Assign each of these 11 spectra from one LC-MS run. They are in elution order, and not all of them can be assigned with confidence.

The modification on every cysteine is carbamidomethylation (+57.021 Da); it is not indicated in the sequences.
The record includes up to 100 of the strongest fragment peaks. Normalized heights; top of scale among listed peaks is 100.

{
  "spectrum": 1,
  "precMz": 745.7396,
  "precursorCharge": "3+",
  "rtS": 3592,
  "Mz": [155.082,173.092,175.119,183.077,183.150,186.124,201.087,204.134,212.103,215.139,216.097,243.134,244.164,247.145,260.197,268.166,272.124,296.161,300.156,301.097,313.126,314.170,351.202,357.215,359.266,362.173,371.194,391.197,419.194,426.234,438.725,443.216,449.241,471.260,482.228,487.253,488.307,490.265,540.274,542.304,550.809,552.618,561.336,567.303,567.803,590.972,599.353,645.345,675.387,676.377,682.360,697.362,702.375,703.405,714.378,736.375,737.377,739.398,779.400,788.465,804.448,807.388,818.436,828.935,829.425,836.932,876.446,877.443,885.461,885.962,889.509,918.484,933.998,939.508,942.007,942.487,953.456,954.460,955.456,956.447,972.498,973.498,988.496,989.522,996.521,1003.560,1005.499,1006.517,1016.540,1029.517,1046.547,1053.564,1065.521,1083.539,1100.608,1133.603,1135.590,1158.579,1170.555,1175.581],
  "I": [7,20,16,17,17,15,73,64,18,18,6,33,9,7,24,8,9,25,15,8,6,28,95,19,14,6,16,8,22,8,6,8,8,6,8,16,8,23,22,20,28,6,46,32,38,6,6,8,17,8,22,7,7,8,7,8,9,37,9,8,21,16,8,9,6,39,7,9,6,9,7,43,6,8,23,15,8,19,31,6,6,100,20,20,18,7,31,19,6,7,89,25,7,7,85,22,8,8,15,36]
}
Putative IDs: unidentified

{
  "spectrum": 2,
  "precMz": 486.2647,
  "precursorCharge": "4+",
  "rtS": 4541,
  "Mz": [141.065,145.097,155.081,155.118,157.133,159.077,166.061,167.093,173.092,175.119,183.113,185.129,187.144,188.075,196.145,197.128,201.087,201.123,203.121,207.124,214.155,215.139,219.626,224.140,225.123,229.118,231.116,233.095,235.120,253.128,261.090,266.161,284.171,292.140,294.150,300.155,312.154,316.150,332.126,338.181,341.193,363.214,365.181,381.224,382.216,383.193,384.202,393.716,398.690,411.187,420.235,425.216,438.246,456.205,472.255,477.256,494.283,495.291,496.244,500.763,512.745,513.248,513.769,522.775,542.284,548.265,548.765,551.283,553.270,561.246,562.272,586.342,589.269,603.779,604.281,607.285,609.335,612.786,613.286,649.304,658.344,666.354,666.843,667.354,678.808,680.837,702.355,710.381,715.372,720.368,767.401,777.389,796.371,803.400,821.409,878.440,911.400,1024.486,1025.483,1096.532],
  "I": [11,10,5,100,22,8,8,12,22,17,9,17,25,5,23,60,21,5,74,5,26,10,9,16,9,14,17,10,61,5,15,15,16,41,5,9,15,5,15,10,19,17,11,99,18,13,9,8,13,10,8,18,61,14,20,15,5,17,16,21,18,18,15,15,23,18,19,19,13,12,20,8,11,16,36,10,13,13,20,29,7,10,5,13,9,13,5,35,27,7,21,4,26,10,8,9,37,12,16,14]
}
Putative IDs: not identified
A peptide near this m/z would explain some peaks: VMEALDFSHSYR [z=3] - y1 175.119, b2 231.116, y2 338.181, y3 425.216, y4 562.272, y5 649.304, y6 796.371, y7 911.400, y8 1024.486

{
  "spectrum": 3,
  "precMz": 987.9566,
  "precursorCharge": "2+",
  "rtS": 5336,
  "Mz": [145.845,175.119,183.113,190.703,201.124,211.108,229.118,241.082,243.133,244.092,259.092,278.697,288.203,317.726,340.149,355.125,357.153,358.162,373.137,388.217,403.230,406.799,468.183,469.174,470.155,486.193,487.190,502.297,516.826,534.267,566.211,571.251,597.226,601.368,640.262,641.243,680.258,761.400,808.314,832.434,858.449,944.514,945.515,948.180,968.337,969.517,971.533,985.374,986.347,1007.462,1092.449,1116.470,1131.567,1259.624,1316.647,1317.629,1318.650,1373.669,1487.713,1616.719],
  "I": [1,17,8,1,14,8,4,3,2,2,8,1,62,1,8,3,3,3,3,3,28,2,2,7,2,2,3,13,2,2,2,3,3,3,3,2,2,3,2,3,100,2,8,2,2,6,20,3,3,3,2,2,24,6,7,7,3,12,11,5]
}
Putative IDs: no reliable match

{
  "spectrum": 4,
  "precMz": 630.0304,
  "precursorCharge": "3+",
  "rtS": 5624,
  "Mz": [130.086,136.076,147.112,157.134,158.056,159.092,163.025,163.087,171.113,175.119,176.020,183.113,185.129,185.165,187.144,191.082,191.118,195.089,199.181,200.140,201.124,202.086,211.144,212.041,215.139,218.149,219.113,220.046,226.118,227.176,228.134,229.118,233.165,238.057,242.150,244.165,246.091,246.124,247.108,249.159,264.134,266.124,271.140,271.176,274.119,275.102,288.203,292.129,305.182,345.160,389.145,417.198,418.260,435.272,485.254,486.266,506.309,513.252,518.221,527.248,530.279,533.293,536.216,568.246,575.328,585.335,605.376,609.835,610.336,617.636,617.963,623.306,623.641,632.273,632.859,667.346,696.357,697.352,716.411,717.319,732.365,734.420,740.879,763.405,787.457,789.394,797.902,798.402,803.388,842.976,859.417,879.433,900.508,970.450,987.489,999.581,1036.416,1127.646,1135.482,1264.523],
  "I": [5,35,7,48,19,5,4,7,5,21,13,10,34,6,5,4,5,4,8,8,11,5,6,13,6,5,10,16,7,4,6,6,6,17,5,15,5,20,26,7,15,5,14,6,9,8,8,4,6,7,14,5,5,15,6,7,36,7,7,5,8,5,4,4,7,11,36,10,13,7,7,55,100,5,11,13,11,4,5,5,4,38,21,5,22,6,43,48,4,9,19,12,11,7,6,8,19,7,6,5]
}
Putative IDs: no reliable match

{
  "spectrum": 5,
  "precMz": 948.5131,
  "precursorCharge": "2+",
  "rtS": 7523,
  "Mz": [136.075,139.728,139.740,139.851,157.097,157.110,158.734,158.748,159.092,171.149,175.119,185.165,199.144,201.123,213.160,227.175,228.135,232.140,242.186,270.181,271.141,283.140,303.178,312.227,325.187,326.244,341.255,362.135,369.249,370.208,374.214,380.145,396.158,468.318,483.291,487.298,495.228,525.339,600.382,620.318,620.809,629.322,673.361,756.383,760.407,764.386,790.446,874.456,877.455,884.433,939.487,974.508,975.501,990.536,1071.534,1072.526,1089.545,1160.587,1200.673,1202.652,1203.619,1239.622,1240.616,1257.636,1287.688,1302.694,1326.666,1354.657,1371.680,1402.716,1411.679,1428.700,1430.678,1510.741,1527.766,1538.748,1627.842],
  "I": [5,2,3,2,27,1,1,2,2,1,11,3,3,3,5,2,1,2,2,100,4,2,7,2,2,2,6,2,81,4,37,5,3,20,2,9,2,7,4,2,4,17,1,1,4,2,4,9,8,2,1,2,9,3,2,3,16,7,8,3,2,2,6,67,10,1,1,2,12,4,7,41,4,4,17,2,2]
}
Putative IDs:
- ALLAVTSTGCGHRNVAIR (0.55)
- none of these (0.45)
Annotated peaks:
369.249  b4
1428.700  y13
468.318  b5
1527.766  y14
175.119  y1
1411.679  y13-NH3
341.255  a4
1240.616  y11
760.407  b15-H2O 2+
620.809  y11 2+
1510.741  y14-NH3
764.386  y14 2+
974.508  b10
939.487  parent-H2O 2+

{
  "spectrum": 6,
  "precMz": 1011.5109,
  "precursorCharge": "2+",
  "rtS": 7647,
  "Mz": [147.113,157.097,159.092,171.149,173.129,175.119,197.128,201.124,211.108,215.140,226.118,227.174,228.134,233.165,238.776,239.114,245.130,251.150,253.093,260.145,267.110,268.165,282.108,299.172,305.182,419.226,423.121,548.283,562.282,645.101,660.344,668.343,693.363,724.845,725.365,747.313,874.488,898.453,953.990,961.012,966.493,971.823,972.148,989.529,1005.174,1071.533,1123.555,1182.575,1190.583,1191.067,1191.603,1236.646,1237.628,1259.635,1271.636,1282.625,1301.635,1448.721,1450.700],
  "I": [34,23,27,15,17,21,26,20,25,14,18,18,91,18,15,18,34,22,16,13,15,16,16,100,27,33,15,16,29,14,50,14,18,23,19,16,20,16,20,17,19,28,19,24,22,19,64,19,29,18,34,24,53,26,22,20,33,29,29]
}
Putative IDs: no reliable match

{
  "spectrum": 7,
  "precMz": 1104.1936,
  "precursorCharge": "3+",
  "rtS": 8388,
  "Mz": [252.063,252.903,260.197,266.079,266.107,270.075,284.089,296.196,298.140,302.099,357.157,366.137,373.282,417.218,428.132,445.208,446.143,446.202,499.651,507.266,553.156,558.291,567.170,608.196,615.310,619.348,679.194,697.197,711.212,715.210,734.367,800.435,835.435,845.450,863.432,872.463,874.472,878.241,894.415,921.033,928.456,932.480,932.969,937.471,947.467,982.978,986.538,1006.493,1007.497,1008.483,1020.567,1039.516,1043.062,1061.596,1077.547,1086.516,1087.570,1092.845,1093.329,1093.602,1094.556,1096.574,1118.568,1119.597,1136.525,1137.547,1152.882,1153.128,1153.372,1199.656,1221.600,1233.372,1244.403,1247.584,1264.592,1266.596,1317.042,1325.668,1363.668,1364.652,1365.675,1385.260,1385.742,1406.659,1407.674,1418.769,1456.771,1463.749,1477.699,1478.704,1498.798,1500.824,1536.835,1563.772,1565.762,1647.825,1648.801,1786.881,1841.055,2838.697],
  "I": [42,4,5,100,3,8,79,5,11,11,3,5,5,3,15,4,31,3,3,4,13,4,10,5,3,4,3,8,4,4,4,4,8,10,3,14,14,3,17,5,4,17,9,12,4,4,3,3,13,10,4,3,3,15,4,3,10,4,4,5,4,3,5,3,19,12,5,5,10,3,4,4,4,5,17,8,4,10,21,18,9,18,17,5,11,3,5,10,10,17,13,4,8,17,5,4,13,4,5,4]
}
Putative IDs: no reliable match

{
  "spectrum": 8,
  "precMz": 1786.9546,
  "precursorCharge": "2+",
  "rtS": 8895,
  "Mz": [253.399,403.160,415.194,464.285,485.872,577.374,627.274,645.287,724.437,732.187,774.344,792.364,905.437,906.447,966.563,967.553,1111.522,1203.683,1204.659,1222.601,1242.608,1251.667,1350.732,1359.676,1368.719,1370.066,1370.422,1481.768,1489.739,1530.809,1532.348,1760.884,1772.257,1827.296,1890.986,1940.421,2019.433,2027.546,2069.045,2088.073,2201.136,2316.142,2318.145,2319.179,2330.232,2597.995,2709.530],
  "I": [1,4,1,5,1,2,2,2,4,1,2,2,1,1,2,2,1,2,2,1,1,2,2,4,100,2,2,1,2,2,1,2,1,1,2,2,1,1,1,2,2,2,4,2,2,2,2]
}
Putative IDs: not identified

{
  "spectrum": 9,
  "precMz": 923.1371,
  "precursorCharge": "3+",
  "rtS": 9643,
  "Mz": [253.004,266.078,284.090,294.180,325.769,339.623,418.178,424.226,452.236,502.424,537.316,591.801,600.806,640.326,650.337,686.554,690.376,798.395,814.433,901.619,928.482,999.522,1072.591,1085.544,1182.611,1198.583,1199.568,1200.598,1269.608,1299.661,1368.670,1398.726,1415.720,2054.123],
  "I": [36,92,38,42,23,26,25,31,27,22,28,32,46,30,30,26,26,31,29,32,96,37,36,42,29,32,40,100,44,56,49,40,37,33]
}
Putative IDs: no reliable match

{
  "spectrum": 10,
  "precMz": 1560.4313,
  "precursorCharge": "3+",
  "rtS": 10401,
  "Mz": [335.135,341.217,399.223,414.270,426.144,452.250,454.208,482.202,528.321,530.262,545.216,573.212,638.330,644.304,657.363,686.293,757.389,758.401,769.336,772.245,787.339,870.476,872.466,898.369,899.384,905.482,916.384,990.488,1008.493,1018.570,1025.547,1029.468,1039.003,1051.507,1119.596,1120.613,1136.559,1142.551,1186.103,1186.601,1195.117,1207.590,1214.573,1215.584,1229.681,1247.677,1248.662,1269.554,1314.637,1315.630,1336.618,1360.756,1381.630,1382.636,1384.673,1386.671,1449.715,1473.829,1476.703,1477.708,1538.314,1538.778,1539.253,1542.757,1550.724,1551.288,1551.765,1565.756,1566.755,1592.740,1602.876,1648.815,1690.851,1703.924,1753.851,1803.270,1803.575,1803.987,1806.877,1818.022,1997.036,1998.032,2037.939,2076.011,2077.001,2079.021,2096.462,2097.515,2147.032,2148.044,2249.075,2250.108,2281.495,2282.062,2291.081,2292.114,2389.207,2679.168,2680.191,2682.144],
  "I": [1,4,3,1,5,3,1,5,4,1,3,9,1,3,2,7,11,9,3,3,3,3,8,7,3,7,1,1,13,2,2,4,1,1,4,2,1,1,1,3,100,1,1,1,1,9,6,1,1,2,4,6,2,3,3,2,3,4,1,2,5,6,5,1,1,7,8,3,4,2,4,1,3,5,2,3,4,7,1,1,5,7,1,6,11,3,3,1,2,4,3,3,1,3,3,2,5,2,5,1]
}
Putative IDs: none found

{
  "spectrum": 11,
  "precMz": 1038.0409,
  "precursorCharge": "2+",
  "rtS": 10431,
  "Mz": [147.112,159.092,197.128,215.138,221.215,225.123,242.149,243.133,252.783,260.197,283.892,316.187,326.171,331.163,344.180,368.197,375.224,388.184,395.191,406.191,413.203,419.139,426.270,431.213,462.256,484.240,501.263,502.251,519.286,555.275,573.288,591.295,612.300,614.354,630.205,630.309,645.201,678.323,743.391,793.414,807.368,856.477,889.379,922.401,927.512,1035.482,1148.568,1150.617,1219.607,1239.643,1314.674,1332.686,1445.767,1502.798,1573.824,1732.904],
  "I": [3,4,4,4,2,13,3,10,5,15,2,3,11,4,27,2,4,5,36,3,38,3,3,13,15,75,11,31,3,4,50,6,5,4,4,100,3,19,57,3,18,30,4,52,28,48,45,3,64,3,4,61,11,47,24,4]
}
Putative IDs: no peptide assigned

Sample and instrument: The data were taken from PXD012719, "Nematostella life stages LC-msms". Material from Nematostella vectensis was analysed. Protease used: trypsin. MS2 spectra: HCD, acquired on Q Exactive.